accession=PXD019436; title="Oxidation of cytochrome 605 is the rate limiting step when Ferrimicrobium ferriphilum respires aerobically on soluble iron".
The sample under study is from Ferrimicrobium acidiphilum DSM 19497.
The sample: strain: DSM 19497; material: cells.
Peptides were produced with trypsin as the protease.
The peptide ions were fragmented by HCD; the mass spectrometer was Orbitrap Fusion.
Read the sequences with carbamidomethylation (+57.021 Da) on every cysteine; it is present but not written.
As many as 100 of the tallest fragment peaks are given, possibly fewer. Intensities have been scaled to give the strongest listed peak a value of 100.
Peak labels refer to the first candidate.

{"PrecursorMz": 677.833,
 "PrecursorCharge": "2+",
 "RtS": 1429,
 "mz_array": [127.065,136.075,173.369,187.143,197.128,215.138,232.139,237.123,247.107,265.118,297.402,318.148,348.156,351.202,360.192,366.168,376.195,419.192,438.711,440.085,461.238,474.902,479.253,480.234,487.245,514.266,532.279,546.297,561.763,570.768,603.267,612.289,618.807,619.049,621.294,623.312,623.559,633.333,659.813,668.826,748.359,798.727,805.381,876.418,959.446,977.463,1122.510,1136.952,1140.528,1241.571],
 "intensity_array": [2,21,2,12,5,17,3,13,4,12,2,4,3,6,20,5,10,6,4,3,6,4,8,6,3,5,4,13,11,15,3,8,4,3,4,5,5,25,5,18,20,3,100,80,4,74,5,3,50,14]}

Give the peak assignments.
y2 (232.139), y4 (376.195), y6 (546.297), y7 (633.333), y8 (748.359), y9 (805.381), y10 (876.418), y10 2+ (438.711), y11 (977.463), y12 (1140.528), y12 2+ (570.768), y13 (1241.571), y13 2+ (621.294), b2 (215.138), b4 (479.253), y8-NH3 2+ (366.168), y11-H2O (959.446), y11-H2O 2+ (480.234), y12-H2O (1122.510), y12-H2O 2+ (561.763), y13-H2O 2+ (612.289), b2-H2O (197.128), b3-H2O (360.192), b4-H2O (461.238), b5-H2O (532.279), a2 (187.143), precursor-H2O 2+ (668.826), TY-CO internal (237.123), TY-H2O internal (247.107), TY internal (265.118), immonium Y (136.075)

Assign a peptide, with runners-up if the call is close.
* ITYTAGN[Deamidated]SGLGSGR (prob. 0.99)

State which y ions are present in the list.
y2, y4, y6, y7, y8, y9, y10, y11, y12 and y13.

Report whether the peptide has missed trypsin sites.
It has none.